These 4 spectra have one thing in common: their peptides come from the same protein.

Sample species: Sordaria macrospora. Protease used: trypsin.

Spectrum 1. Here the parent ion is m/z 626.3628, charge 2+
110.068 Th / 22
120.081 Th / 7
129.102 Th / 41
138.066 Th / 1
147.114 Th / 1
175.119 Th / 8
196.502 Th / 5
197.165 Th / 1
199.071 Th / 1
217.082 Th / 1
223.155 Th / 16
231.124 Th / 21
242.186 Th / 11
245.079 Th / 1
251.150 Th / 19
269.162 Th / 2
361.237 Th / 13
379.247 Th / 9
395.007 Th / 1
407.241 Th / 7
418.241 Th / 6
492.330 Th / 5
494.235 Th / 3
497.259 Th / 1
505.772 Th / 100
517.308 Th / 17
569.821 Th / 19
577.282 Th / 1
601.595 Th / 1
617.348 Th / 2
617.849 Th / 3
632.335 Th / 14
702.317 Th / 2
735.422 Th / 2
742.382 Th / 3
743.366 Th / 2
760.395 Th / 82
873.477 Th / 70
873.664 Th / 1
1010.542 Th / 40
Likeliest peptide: IKHIQDVSGVR
Conf.: 0.99
What each peak is: 175.12: y1, 223.16: internal-HI-CO, 242.19: b2, 251.15: internal-HI, 361.24: b3-H2O, 379.25: b3, 418.24: y4, 492.33: b4, 494.24: internal-HIQD, 497.26: y9-NH3++, 505.77: y9++, 517.31: y5, 569.82: y10++, 617.35: p-H2O++, 617.85: p-NH3++, 632.34: y6, 735.42: b6, 742.38: y7-H2O, 743.37: y7-NH3, 760.40: y7, 873.48: y8, 1010.54: y9

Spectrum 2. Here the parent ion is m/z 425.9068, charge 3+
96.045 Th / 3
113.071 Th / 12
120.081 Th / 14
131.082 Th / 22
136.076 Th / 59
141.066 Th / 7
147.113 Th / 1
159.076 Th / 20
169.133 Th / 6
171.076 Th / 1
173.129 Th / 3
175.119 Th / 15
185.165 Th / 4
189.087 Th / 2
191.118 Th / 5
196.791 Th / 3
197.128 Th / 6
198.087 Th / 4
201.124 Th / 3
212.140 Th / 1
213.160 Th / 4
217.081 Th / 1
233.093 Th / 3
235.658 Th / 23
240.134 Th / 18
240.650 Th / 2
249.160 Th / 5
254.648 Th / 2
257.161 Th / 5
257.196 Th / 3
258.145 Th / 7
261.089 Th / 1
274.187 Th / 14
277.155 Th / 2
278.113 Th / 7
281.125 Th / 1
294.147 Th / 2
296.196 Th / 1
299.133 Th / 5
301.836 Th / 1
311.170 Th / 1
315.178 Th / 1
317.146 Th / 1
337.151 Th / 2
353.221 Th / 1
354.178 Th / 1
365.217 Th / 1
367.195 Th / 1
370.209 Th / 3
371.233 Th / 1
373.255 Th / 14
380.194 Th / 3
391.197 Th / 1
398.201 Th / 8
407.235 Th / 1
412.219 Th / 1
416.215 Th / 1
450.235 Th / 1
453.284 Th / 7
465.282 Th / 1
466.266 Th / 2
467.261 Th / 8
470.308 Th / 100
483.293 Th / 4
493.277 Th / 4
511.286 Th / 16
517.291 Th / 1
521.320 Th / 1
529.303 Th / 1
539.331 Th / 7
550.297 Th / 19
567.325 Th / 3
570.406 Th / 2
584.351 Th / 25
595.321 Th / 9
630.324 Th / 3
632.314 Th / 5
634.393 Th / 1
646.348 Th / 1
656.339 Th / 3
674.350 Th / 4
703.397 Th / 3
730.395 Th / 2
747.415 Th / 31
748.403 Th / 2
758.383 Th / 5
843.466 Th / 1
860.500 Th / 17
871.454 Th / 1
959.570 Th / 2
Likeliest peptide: GTGTVLYNPVVR
Conf.: 0.99
What each peak is: 131.08: a2, 136.08: Y immonium, 141.07: b2-H2O, 159.08: b2, 169.13: internal-PV-CO, 173.13: internal-TV-CO, 175.12: y1, 185.17: internal-VL-CO, 197.13: internal-PV, 198.09: b3-H2O, 201.12: internal-TV, 213.16: internal-VL, 235.66: y4++, 240.13: internal-GTV-H2O, 249.16: internal-LY-CO, 257.16: y2-NH3, 258.15: internal-GTV, 274.19: y2, 277.16: internal-LY, 278.11: internal-YN, 296.20: internal-PVV, 299.13: b4-H2O, 311.17: internal-NPV, 317.15: b4, 373.26: y3, 391.20: internal-LYN, 398.20: b5-H2O, 416.22: b5, 453.28: y4-NH3, 470.31: y4, 511.29: b6-H2O, 529.30: b6, 567.33: y5-NH3, 584.35: y5, 674.35: b7-H2O, 730.40: y6-NH3, 747.42: y6, 843.47: y7-NH3, 860.50: y7, 959.57: y8

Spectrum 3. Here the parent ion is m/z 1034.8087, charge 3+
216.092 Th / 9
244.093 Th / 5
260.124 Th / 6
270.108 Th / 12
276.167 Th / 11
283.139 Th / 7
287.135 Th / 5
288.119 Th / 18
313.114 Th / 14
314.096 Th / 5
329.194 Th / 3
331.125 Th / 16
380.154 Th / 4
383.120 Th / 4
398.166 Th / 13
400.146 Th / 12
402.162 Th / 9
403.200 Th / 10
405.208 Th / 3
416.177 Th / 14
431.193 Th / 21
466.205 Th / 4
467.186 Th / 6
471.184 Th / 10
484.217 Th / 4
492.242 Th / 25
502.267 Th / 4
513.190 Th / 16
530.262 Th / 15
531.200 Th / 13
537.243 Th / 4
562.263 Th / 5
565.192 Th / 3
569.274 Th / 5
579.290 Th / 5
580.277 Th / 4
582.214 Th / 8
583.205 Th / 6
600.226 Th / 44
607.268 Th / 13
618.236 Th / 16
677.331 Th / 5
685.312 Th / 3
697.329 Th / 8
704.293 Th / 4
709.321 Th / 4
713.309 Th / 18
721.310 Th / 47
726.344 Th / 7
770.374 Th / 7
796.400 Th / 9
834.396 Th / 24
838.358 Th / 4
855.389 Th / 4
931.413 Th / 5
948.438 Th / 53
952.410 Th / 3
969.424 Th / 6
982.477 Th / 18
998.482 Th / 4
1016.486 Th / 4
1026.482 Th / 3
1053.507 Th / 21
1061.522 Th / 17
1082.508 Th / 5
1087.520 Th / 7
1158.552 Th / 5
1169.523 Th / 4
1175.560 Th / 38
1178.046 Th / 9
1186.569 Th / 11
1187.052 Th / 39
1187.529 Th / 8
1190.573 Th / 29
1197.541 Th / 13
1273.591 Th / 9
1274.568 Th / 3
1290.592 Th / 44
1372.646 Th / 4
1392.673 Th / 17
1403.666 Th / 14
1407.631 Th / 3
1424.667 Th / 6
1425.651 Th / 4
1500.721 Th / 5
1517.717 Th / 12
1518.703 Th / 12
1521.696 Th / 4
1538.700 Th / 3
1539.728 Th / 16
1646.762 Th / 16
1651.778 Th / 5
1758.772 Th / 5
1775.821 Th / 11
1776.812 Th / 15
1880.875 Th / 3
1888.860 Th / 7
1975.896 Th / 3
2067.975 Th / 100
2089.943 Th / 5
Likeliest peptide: (+42.01)-SASQDSIPANGGSIEENLDNLNINDSETR
Conf.: 0.99
What each peak is: 244.09: internal-QD, 260.12: a3, 270.11: b3-H2O, 276.17: y2, 283.14: internal-PAN, 287.14: internal-ASQ, 288.12: b3, 313.11: internal-SQD-H2O, 331.13: internal-SQD, 398.17: b4-H2O, 402.16: internal-ASQD, 405.21: y3, 416.18: b4, 466.21: y8-NH3++, 484.22: internal-PANGGS, 492.24: y4, 513.19: b5-H2O, 531.20: b5, 600.23: b6-H2O, 607.27: y5, 618.24: b6, 713.31: b7-H2O, 721.31: y6, 834.40: y7, 931.41: y8-NH3, 948.44: y8, 1061.52: y9, 1175.56: y10, 1178.05: y22-NH3++, 1290.59: y11, 1403.67: y12, 1517.72: y13, 1646.76: y14, 1758.77: y15-NH3, 1775.82: y15, 1776.81: y15 13C, 2089.94: y19

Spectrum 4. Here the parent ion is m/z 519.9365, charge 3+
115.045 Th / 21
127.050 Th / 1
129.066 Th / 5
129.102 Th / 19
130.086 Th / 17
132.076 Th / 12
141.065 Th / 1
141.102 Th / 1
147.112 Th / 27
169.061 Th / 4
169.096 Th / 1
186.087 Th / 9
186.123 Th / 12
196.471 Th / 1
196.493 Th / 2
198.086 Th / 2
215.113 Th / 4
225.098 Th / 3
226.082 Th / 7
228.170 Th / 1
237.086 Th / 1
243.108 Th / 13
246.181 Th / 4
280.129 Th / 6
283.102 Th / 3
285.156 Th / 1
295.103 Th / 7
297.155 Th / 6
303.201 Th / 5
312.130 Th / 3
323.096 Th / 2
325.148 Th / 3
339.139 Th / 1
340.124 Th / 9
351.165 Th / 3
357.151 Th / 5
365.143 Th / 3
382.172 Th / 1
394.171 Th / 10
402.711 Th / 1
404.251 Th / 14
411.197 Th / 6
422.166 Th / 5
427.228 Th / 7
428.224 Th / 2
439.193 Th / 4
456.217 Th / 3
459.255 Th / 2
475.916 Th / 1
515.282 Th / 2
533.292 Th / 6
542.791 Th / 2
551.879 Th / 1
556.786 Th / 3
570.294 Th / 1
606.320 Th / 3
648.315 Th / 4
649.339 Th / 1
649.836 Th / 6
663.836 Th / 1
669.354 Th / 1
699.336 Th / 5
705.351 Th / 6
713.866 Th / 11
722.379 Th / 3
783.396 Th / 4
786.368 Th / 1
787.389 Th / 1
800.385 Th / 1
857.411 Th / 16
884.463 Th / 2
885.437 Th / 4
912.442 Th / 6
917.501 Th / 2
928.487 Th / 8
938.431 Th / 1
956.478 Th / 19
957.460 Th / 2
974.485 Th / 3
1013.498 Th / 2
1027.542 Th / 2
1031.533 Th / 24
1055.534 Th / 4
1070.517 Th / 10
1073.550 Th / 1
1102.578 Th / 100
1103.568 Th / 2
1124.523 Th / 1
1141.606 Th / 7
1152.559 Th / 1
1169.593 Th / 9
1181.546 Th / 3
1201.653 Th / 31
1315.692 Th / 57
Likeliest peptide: GGQNVANLRDETGVK
Conf.: 0.99
What each peak is: 129.10: y1-H2O, 130.09: y1-NH3, 147.11: y1, 186.09: internal-GQ, 215.11: a3, 225.10: b3-H2O, 226.08: b3-NH3, 228.17: y2-H2O, 243.11: b3, 246.18: y2, 285.16: internal-NVA, 303.20: y3, 339.14: b4-H2O, 340.12: b4-NH3, 357.15: b4, 402.71: y7++, 404.25: y4, 428.22: a5, 439.19: b5-NH3, 456.22: b5, 459.26: y8++, 515.28: y5-H2O, 533.29: y5, 542.79: y10-H2O++, 648.32: y6, 649.34: y12-H2O++, 649.84: y12-NH3++, 713.87: y13-NH3++, 722.38: y13++, 787.39: y7-NH3, 917.50: y8, 1102.58: y10, 1201.65: y11, 1315.69: y12

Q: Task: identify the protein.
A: K Homology domain-containing protein (SMACR_00067, A0A8S8ZHL5).

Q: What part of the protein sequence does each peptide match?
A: SASQDSIPANGGSIEENLDNLNINDSETR (2-30), GGQNVANLRDETGVK (68-82), IKHIQDVSGVR (158-168), GTGTVLYNPVVR (211-222).

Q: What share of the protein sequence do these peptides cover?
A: They account for 67 of the protein's 372 residues (18%).